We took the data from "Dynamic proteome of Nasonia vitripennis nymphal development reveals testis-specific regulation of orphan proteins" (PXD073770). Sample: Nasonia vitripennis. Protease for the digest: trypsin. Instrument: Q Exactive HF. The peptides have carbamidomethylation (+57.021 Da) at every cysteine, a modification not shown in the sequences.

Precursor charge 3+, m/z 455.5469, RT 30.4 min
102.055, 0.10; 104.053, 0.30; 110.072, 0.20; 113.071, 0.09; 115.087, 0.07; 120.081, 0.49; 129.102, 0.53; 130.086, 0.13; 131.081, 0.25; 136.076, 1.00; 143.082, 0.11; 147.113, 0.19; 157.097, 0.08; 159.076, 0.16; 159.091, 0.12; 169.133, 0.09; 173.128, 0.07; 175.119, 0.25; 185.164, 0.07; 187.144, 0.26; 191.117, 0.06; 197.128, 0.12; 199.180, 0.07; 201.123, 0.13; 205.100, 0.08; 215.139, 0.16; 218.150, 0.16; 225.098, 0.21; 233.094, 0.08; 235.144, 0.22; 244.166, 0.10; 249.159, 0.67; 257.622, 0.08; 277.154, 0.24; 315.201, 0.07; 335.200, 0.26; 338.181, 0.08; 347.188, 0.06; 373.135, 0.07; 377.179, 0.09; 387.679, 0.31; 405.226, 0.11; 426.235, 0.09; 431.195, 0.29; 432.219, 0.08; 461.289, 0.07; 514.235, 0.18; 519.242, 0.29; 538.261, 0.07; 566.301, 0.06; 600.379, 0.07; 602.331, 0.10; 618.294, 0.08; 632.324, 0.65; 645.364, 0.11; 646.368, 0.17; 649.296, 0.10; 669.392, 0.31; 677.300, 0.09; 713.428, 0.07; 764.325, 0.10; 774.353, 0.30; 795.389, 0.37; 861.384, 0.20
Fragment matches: 175.12 is y1, 377.18 is y3, 514.24 is y4, 257.62 is y4^2, 677.30 is y5, 774.35 is y6, 387.68 is y6^2, 861.38 is y7, 431.20 is y7^2, 538.26 is y9^2, 159.08 is b2, 131.08 is a2, 104.05 is Imm-M, 110.07 is Imm-H, 136.08 is Imm-Y
Top hit: GTMTLSPYHSDR [99%]
Modifications: none
Molecular formula: C57H89N17O20S
Precursor error: -0.1 ppm
Protein's organism: Nasonia vitripennis
Observed mass: 1363.619 Da
Order not fixed by the main ion series: G1-T2, T4-L5, S10-D11